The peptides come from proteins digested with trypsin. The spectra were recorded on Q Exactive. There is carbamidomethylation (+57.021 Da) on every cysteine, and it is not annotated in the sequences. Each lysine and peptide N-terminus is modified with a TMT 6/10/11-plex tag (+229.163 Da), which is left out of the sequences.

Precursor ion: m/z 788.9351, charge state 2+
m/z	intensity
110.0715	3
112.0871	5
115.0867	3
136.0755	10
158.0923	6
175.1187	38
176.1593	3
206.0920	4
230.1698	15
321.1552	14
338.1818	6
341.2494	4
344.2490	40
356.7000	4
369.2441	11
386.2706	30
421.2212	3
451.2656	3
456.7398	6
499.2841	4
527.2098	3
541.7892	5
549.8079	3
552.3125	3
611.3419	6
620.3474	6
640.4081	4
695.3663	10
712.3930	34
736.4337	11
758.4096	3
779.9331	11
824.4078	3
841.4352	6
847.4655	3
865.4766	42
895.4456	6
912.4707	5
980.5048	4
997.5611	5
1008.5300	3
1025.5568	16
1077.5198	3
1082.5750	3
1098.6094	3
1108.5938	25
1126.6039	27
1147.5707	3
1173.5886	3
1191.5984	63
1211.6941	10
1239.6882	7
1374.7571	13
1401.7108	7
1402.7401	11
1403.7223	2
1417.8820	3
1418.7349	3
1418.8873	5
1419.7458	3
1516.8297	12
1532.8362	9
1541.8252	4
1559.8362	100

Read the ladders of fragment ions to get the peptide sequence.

The neutral mass of the precursor (m/z 788.9351, 2+) is 1575.856 Da.

y ladder from the C-terminus, baseline water + proton = 19.018:
y1 175.1187: +156.1009 = R
y2 338.1818: +163.0631 = Y
y3 451.2656: +113.0838 = L/I
y4 552.3125: +101.0469 = T
y6 736.4337: +184.1212 = maybe A + L/I; order not shown
y7 865.4766: +129.0429 = E
y8 980.5048: +115.0282 = D
y10 1191.5984: +211.0936 = maybe N + P; order not shown
End of the y ladder to MH+: 385.26 = R with the terminal +229.16

b-ion series, N-terminus onward, starting at 1.007 (a proton):
b1 386.2706: +385.2633 = R with the terminal +229.16
b? 712.3930: +326.1224 = perhaps Y + Y
b? 841.4352: +129.0422 = E
b? 912.4707: +71.0355 = A
b? 1025.5568: +113.0861 = L/I
b? 1126.6039: +101.0471 = T
b? 1239.6882: +113.0843 = L/I
b? 1402.7401: +163.0519 = Y
From the last b ion to the whole peptide (MH+ - H2O): 156.11 = R

That gives R<211.0936>DEALTLYR; these steps do not settle the rest. Mass does not tell L from I, so L stands for either.

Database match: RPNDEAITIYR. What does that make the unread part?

PN weighs 211.096, for the gap of 211.0936.
Total: 1575.857 Da calculated, 1575.856 Da from the precursor.

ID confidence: confident
Identified fragments: y1 (175.1187) | y2 (338.1818) | y3 (451.2656) | y4 (552.3125) | y6 (736.4337) | y7 (865.4766) | y8 (980.5048) | y10 (1191.5984) | b1 (386.2706) | b4 (712.3930) | b5 (841.4352) | b5 2+ (421.2212) | b6 (912.4707) | b6 2+ (456.7398) | b7 (1025.5568) | b8 (1126.6039) | b9 (1239.6882) | b9 2+ (620.3474) | b10 (1402.7401) | y1-NH3 (158.0923) | y2-NH3 (321.1552) | y7-H2O (847.4655) | y9-NH3 (1077.5198) | y10-H2O (1173.5886) | b4-NH3 (695.3663) | b5-NH3 (824.4078) | b6-NH3 (895.4456) | b7-NH3 (1008.5300) | b8-H2O (1108.5938) | b9-H2O 2+ (611.3419) | a7 (997.5611) | a8 (1098.6094) | a9 (1211.6941) | a10 (1374.7571) | parent-H2O 2+ (779.9331) | PNDEA internal (527.2098) | immonium R-NH3 (112.0871) | immonium Y (136.0755) | intact tag (230.1698)